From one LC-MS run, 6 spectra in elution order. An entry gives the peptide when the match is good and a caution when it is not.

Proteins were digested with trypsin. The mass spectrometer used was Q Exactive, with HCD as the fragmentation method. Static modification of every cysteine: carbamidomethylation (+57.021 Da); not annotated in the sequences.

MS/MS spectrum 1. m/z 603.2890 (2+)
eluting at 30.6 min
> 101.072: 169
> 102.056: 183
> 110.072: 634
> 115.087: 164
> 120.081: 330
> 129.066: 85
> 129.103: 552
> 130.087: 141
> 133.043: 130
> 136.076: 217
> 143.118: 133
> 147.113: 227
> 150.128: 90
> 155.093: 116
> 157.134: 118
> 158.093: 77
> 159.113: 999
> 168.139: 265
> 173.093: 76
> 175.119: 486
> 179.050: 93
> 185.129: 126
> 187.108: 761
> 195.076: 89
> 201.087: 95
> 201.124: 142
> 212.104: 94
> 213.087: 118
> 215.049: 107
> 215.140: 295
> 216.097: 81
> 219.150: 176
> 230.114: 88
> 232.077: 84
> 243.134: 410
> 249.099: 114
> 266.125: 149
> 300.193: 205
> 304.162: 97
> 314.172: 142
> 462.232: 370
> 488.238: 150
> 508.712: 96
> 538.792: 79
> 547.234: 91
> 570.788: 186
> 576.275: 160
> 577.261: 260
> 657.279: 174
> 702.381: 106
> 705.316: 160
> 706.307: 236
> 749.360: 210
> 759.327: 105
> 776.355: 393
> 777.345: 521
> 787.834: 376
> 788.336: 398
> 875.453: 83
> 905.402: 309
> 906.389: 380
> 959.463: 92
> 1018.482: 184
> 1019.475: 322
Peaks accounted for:
y1+	175.119
y2+	304.162
y4+	462.232
y5+	577.261
y6+	706.307
y7+	777.345
y8+	906.389
y9+	1019.475
b2+	187.108
b3+	300.193
y1-NH3+	158.093
y7-H2O+	759.327
a2+	159.113
internal-LEA	314.172
E immonium	102.056
Peptide candidates:
  SVLEAEN(deam)SAER (0.95)
Modified residues: deamidation on N7
Theoretical neutral mass: 1204.5572 Da

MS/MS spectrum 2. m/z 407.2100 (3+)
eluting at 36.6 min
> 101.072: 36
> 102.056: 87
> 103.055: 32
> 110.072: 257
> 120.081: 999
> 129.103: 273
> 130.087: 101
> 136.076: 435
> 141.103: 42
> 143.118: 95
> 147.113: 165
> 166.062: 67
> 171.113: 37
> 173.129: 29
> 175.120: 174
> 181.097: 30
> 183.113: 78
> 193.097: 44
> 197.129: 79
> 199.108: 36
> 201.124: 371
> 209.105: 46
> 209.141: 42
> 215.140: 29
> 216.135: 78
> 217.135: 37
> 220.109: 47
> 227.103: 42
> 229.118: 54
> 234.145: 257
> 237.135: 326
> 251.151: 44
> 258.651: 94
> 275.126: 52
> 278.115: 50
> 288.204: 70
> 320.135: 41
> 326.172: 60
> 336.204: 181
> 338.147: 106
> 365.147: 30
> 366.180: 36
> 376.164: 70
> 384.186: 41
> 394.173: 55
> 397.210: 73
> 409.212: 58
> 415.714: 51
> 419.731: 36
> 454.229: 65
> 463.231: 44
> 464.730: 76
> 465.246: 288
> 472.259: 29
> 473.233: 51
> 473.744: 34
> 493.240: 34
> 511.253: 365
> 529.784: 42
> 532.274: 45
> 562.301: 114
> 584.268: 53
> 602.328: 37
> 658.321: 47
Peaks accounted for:
y1+	147.113
y2+	234.145
y3+	397.210
y3++	199.108
y4+	454.229
y5+	511.253
y6+	658.321
b2+	237.135
b3+	336.204
b4+	465.246
b5+	562.301
y1-H2O+	129.103
y1-NH3+	130.087
y2-H2O+	216.135
y5-H2O+	493.240
a2+	209.141
internal-VE-CO	201.124
internal-EP	227.103
internal-VE	229.118
internal-GGY	278.115
internal-VEP	326.172
internal-GGYS	365.147
internal-HVE	366.180
internal-HVEP	463.231
E immonium	102.056
H immonium	110.072
F immonium	120.081
Y immonium	136.076
Peptide candidates:
  VHVEPFGGYSK (0.99)
Modified residues: none
Theoretical neutral mass: 1218.6033 Da

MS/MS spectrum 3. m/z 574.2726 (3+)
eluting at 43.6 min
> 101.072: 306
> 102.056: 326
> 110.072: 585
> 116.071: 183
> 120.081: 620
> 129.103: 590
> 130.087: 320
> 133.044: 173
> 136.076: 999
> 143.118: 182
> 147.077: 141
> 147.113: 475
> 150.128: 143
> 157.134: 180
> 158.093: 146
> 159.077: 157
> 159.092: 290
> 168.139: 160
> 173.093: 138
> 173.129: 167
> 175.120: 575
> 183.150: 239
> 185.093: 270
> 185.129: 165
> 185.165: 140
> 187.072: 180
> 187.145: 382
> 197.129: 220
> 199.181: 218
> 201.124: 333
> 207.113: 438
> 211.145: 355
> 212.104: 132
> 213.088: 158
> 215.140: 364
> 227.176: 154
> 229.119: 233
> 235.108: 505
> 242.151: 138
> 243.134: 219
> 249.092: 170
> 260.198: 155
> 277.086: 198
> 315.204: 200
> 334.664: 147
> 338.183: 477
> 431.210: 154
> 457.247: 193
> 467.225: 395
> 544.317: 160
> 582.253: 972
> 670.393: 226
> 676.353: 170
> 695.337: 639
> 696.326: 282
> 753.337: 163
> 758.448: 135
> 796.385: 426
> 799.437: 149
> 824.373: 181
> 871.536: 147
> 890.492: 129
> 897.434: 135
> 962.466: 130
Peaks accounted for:
y1+	175.120
y2+	338.183
y3+	467.225
y4+	582.253
y5+	695.337
y6+	796.385
y7+	897.434
b2+	187.072
b7+	753.337
b8+	824.373
y1-NH3+	158.093
a2+	159.077
E immonium	102.056
H immonium	110.072
C(cam) immonium	133.044
Y immonium	136.076
Peptide candidates:
  GELHCVGATTLN(deam)EYR (0.99)
Modified residues: deamidation on N12
Theoretical neutral mass: 1719.7886 Da

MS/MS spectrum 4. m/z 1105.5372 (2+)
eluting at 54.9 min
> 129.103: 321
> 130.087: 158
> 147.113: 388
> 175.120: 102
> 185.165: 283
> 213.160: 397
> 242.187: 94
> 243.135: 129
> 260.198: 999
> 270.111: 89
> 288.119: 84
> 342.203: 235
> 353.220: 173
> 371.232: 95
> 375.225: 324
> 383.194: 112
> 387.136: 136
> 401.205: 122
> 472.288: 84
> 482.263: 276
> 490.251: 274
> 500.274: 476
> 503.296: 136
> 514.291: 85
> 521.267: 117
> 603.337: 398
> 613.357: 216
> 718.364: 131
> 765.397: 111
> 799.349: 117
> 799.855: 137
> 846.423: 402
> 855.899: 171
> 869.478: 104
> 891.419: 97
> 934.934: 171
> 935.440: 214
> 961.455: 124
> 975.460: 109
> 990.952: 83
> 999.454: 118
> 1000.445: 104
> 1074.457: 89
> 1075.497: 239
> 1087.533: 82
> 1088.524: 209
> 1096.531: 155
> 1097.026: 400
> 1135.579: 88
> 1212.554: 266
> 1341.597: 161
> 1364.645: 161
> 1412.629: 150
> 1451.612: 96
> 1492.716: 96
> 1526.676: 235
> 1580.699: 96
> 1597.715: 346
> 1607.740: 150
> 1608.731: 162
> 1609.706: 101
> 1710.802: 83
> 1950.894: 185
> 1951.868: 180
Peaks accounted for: none made
Peptide candidates: unidentified

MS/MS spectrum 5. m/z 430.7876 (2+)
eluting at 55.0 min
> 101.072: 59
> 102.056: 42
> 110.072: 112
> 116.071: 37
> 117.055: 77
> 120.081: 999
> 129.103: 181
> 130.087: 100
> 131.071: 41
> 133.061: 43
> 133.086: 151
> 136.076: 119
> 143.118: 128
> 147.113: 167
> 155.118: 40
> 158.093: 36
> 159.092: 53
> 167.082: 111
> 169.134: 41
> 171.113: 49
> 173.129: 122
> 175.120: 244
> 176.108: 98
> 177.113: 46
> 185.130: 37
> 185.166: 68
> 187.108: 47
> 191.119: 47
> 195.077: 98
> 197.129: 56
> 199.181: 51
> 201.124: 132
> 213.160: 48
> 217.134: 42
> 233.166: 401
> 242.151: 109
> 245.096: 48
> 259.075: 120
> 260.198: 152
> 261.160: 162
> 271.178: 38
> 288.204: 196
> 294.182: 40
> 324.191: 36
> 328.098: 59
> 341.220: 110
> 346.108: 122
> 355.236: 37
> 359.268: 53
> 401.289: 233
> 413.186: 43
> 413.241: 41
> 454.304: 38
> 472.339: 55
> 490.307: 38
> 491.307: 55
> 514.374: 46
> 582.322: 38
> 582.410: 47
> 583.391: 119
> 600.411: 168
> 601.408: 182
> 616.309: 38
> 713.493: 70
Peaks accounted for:
y1+	147.113
y2+	260.198
y3+	359.268
y5+	600.411
y6+	713.493
b2+	261.160
y1-H2O+	129.103
y1-NH3+	130.087
a2+	233.166
internal-QLV	341.220
internal-IQL	355.236
internal-IQLV	454.304
Q immonium	101.072
F immonium	120.081
Peptide candidates:
  FIQLVLK (0.95)
Modified residues: none
Theoretical neutral mass: 859.5531 Da

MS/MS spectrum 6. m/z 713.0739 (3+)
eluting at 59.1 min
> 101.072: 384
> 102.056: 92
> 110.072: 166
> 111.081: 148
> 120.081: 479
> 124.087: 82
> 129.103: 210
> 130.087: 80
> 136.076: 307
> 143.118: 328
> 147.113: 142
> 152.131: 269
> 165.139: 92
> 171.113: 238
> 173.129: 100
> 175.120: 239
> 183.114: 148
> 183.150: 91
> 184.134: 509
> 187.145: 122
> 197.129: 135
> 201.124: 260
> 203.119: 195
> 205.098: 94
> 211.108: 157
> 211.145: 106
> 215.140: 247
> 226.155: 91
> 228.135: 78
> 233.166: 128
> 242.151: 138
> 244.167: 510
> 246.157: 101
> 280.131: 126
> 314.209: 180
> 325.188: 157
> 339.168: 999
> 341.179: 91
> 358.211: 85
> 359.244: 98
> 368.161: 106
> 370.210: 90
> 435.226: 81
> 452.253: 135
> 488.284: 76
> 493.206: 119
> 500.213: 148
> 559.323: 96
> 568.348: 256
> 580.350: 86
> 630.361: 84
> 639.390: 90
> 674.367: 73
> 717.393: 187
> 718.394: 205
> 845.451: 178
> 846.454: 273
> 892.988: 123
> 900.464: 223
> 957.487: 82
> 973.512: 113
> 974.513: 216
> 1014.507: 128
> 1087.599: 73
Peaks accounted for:
y1+	147.113
b2+	171.113
b3+	242.151
b7+	630.361
b17++	846.454
y1-H2O+	129.103
y1-NH3+	130.087
y2-NH3+	201.124
a2+	143.118
Q immonium	101.072
F immonium	120.081
Peptide candidates:
  AVAAAVFGDATKVKFSQLNAK with an M+1 precursor (0.50)